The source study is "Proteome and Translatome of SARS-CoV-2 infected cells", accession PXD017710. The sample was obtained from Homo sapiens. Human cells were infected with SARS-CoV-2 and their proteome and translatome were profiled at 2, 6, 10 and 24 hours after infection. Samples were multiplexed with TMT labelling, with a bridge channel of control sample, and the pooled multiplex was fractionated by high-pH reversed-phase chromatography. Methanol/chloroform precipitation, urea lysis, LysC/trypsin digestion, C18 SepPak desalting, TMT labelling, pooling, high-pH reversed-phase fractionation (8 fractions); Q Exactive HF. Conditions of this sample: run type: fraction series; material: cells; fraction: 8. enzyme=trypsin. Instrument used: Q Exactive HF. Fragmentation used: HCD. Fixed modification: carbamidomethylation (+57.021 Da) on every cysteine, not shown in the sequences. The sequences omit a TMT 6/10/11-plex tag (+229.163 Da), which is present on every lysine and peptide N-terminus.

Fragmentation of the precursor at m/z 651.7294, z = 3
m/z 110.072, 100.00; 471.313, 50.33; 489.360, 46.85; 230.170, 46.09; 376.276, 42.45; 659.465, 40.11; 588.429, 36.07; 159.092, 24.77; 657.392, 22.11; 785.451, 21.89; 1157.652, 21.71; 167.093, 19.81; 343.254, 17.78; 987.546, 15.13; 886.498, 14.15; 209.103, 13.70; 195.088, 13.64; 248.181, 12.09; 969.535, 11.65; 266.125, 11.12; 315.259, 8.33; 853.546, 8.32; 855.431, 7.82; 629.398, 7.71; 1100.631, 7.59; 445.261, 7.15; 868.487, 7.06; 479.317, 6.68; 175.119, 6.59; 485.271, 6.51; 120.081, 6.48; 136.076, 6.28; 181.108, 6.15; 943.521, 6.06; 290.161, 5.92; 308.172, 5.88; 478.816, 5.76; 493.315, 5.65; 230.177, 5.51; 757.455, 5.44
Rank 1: LQWQTTLGHAVLK (confidence 99%)
Formula: C85[13C]8H151N21[15N]2O22
Calculated mass: 1952.1613 Da
Mass error: +2.6 ppm
Explained intensity: 88%
Cleavages seen: 12 of 12
Protein: Cullin-4A (CUL4A, Q13619)
Protein positions: 567-579
Protein's organism: Homo sapiens
Stretches of unproven order: none
Annotation:
110.072 imm H
159.092 imm W
167.093 GH-CO internal
181.108 HA-CO internal
195.088 GH internal
209.103 HA internal
230.170 intact tag
266.125 GHA internal
308.172 LGH internal
315.259 a1
343.254 b1
376.276 y1
471.313 b2
489.360 y2
588.429 y3
629.398 a3
657.392 b3
659.465 y4
757.455 a4
785.451 b4
853.546 y6
868.487 b5-H2O
886.498 b5
969.535 b6-H2O
987.546 b6
1100.631 b7
1157.652 b8